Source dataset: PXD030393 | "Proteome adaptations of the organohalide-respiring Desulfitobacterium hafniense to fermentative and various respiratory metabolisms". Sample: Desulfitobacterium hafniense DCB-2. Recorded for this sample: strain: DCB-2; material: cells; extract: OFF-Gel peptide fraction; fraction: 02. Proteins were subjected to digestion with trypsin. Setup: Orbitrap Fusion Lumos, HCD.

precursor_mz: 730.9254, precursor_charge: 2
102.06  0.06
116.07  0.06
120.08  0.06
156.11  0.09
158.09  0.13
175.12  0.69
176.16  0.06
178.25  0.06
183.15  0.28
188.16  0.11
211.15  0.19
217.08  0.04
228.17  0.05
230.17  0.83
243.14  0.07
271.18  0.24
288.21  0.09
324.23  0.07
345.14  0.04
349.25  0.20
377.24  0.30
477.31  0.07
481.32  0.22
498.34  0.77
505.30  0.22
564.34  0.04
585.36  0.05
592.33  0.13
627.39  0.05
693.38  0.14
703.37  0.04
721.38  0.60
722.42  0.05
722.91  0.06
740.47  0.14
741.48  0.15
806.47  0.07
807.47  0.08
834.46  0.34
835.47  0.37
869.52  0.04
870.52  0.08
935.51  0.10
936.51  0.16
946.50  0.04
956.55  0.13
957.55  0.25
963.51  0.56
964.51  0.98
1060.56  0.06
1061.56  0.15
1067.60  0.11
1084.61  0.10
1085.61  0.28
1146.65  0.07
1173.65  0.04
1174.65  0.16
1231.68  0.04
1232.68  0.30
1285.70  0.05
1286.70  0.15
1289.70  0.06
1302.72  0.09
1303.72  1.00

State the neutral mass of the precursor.
1459.836 Da, i.e. (m/z − 1.00728) × 2.

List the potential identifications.
[TMT6plex]-FQSELEPILR, 0.99

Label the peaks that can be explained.
102.06: immonium E; 120.08: immonium F; 158.09: y1-NH3; 175.12: y1; 183.15: PI-CO internal; 211.15: PI internal; 217.08: SE internal; 230.17: tag ion; 243.14: EL internal; 271.18: y2-NH3; 288.21: y2; 324.23: PIL internal; 345.14: QSE internal; 349.25: a1; 377.24: b1; 477.31: a2; 481.32: y4-NH3; 498.34: y4; 505.30: b2; 564.34: a3; 592.33: b3; 627.39: y5; 693.38: a4; 703.37: b4-H2O; 721.38: b4; 740.47: y6; 806.47: a5; 834.46: b5; 869.52: y7; 935.51: a6; 956.55: y8; 963.51: b6; 1060.56: b7; 1084.61: y9; 1173.65: b8

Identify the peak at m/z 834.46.
The ion b5 gives the peak at m/z 834.46; it corresponds to the first 5 residues (FQSEL), charge 1+.

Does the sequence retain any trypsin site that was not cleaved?
No, none.

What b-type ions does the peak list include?
b1, b2, b3, b4, b5, b6, b7 and b8.

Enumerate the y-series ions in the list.
y1, y2, y4, y5, y6, y7, y8 and y9.